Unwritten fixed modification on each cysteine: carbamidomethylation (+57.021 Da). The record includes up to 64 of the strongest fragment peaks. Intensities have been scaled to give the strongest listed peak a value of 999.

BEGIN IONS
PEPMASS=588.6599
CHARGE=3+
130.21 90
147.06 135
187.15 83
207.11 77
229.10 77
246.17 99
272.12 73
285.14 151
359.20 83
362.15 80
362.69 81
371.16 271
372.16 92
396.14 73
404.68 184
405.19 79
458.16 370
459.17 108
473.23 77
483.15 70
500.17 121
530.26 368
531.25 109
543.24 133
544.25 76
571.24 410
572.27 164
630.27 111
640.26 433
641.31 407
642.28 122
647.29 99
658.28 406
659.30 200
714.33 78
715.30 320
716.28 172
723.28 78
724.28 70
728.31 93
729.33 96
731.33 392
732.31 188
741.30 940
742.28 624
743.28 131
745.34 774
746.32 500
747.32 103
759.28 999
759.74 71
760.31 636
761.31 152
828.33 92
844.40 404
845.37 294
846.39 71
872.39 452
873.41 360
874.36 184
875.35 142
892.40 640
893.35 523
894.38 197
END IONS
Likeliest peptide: RVDSLSTIFSQGNLVK
Chance of being right: 99%
Modifications: none; Elemental formula: C77H130N22O25; Theoretical neutral mass: 1762.9577 Da; Error: +0.1 ppm; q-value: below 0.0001; From protein: SSU ribosomal protein S1P (Tery_2502, Q111W5); Residues: 236-251; Organism: Trichodesmium erythraeum
Marked peaks:
147.06,y1
229.10,y2-NH3
246.17,y2
359.20,y3
371.16,b3
372.16,b3 iso1
458.16,b4
459.17,b4 iso1
473.23,y4
530.26,y5
531.25,y5 iso1
543.24,a5
571.24,b5
572.27,b5 iso1
630.27,a6
640.26,y6-H2O or b6-H2O
658.28,y6 or b6
728.31,y7-NH3
741.30,b7-H2O
745.34,y7
759.28,b7
759.74,b14(2+)
872.39,b8
892.40,y8

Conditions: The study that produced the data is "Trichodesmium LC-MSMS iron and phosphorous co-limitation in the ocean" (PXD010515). The sample was obtained from Trichodesmium erythraeum IMS101. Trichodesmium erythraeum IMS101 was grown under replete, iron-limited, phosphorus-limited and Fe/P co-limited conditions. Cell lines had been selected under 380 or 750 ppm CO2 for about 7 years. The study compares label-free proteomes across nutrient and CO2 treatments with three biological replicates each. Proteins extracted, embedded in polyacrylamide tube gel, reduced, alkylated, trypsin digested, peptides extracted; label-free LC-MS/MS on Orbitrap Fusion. Sample details: strain: IMS101. Digestion protease: trypsin. Acquired on Orbitrap Fusion. Fragment tolerance: 0.5 m/z.